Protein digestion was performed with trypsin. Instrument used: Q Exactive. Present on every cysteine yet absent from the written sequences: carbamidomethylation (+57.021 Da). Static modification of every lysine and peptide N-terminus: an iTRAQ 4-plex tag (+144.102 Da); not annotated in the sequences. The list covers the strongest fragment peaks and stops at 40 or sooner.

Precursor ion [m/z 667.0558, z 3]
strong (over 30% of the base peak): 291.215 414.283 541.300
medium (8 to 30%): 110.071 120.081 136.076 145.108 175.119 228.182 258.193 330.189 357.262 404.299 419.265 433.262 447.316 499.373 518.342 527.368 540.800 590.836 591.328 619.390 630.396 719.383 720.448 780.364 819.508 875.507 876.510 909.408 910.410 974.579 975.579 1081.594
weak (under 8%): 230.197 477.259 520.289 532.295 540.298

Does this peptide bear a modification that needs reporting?
None to report.

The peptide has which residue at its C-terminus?
The residue is lysine (K).

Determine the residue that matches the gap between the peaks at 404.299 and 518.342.
The residue mass of asparagine (N) is 114.043, which matches the gap of 114.043.

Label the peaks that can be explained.
120.081	immonium F
145.108	intact tag
291.215	y1
404.299	y2
433.262	b5²⁺
518.342	y3
532.295	b7-H2O²⁺
541.300	b7²⁺
590.836	b8²⁺
619.390	y4
819.508	y6
1081.594	b7

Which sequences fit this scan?
FKGPFTDVVTTNLK
Probability: 0.99

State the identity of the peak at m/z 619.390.
m/z 619.390 is assigned as y4, that is, the last 4 residues (TNLK), charge 1+.